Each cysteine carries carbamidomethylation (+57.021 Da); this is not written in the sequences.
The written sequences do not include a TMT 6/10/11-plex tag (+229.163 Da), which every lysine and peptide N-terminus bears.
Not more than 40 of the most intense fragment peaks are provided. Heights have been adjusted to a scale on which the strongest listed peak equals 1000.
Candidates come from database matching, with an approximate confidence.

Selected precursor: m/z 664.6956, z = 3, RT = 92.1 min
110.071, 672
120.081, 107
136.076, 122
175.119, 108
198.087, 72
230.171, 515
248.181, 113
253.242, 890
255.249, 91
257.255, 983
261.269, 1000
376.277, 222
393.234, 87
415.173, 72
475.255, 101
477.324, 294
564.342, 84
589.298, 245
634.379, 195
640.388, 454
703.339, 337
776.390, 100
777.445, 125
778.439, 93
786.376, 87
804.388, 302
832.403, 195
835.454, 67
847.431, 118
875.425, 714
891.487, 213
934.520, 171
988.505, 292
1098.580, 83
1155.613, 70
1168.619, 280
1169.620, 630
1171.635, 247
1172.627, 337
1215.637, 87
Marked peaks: 376.277 is y1 | 477.324 is y2 | 640.388 is y3 | 777.445 is y4 | 891.487 is y5 | 475.255 is b3 | 589.298 is b4 | 703.339 is b5 | 804.388 is b6 | 875.425 is b7 | 988.505 is b8 | 1215.637 is b10 | 786.376 is b6-H2O | 776.390 is a6 | 847.431 is a7 | 415.173 is int. NHY | 110.071 is imm(H) | 136.076 is imm(Y) | 230.171 is whole tag
Leading candidate: GGMNNTALINHYTK
Confidence: confident
Lower-ranked matches: none
Chemical formula: C81[13C]8H144N22[15N]2O25S | Theoretical neutral mass: 1991.0664 Da | Backbone bonds with an ion: 11 of 13 | Protein match: 4-hydroxy-2-oxoglutarate aldolase, mitochondrial (MGAL_10B085521, A0A8B6FW84) | Residues: 23-36 | Measured neutral mass: 1991.065 Da | Residues the ladder does not order: G1-M3

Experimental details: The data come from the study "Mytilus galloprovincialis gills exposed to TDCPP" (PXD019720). Taxon: Mytilus galloprovincialis. Experimental condition: run type: fraction series; material: gills; mixed conditions: control, solvent control (acetone) and TDCPP 10 µg/L at 7 and 28 days; extract: high pH reversed-phase peptide fraction; fraction: fraction 6. Proteolysis: trypsin. Instrument used: LTQ Orbitrap Elite.